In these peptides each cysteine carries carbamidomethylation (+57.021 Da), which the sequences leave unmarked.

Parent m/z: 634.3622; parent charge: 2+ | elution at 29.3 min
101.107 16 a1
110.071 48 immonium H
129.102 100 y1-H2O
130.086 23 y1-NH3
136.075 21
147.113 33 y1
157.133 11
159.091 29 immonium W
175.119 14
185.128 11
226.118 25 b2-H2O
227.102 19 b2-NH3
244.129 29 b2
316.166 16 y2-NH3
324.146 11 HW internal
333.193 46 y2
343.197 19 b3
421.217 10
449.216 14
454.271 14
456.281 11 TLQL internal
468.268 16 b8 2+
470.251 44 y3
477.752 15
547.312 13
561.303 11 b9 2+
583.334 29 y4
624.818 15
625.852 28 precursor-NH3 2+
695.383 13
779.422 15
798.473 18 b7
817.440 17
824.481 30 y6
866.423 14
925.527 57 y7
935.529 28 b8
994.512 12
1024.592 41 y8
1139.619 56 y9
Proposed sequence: KDVTLQLHWK (confidence 99%)
PTMs: none
Formula: C59H94N16O15
Intensity explained: 79%
Cleavages seen: 8 of 9
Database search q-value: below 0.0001
Precursor neutral mass: 1266.710 Da
Residues whose order the peaks leave open: L5-Q6

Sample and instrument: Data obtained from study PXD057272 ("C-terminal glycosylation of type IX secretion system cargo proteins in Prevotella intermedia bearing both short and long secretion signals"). The sample is from Prevotella intermedia ATCC 25611 = DSM 20706. The study characterises C-terminal glycosylation and signal cleavage of type IX secretion system cargo proteins in Prevotella intermedia, which carry short or long C-terminal signal domains. Membrane and outer membrane vesicle fractions were partially deglycosylated, separated by SDS-PAGE into gel segments and analysed by LC-MS/MS; culture fluid proteins below 10 kDa were analysed to locate cleavage sites. Recorded for this sample: strain: ATCC 25611; medium: brain-heart infusion and tryptic soy broth with hemin, vitamin K and cysteine; time: 24 h growth. Protease used: trypsin. The spectra were recorded on Orbitrap Fusion Lumos.